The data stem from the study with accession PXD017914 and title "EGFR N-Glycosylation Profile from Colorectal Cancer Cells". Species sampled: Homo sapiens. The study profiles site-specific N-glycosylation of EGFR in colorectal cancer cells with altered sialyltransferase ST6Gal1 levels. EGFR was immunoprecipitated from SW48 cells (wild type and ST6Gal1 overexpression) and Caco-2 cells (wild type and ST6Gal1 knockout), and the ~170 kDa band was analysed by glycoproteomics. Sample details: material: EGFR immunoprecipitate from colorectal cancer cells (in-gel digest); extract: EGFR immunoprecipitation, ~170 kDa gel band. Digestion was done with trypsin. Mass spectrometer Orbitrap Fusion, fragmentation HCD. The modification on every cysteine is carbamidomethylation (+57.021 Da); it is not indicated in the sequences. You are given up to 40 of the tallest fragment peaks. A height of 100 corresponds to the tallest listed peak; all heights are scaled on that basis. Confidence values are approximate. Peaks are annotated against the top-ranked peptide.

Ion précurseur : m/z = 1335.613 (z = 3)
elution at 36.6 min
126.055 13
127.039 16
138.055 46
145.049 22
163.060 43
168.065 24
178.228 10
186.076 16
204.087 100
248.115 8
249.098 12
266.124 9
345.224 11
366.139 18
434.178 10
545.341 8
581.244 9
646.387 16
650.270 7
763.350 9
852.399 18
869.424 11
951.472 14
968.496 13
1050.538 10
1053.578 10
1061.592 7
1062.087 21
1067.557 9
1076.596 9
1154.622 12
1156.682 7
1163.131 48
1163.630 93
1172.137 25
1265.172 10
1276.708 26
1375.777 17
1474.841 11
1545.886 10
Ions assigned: none
Top hit: unknown
Neutral mass: 4003.817 Da